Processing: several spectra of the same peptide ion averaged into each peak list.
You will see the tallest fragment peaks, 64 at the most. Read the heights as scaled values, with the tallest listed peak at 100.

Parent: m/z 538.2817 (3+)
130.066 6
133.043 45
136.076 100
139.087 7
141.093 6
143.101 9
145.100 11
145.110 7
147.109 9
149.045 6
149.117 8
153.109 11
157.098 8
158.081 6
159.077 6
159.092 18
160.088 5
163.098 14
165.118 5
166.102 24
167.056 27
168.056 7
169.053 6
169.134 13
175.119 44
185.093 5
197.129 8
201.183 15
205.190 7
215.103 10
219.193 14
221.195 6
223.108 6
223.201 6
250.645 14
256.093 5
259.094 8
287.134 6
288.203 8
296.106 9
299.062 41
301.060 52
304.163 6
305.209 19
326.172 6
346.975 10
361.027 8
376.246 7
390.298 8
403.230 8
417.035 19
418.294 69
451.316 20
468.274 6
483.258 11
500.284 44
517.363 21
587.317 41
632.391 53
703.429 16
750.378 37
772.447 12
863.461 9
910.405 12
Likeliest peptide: (+304.21)-LVDAC(+57.02)YSPVER
Match confidence: 0.99
Modifications: an iTRAQ 8-plex tag on the N-terminus and carbamidomethylation on C5
Chemical formula: C63[13C]7H113N18[15N]O22S
Explained intensity: 57%
Bond coverage: 10 of 10
Taxon: Escherichia coli
Order not fixed by the main ion series: none
Explained peaks: immonium Y = 136.076 | b1 = 418.294 | b3 = 632.391 | immonium C(cam) = 133.043 | y1 = 175.119 | y4 = 500.284 | y5 = 587.317 | y6 = 750.378 | b2 = 517.363 | tag ion = 305.209 | b4 = 703.429 | y4(2+) = 250.645 | int. PV-CO = 169.134 | y7 = 910.405 | y4-NH3 = 483.258 | int. VD = 215.103 | b5 = 863.461 | a1 = 390.298 | int. PV = 197.129 | int. SP-CO = 157.098 | y3 = 403.230 | int. PVE = 326.172 | y2 = 304.163 | y2-NH3 = 287.134 | int. SP = 185.093

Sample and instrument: Taxonomy: Escherichia coli. Acquired with HCD fragmentation.